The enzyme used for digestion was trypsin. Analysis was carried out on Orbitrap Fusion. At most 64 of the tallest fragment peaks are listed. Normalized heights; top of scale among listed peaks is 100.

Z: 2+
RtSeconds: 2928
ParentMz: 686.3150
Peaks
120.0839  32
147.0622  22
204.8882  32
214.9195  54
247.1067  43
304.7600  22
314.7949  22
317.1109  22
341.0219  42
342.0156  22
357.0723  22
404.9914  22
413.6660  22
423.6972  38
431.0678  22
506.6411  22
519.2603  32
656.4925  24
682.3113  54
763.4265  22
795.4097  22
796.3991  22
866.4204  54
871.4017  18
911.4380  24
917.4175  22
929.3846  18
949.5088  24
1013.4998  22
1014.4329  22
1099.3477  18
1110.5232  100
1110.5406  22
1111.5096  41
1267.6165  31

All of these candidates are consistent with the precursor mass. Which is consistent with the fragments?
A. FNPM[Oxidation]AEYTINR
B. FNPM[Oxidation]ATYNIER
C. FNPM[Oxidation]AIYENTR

Candidate C, FNPM[Oxidation]AIYENTR. b and y ions with a match: 3 for A, 3 for B and 5 for C.

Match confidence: very high
Interpreted peaks: 519.2603 (y4) | 682.3113 (y5 +Y) | 795.4097 (y6 +I) | 866.4204 (y7 +A) | 1110.5232 (y9 +PM[Oxidation])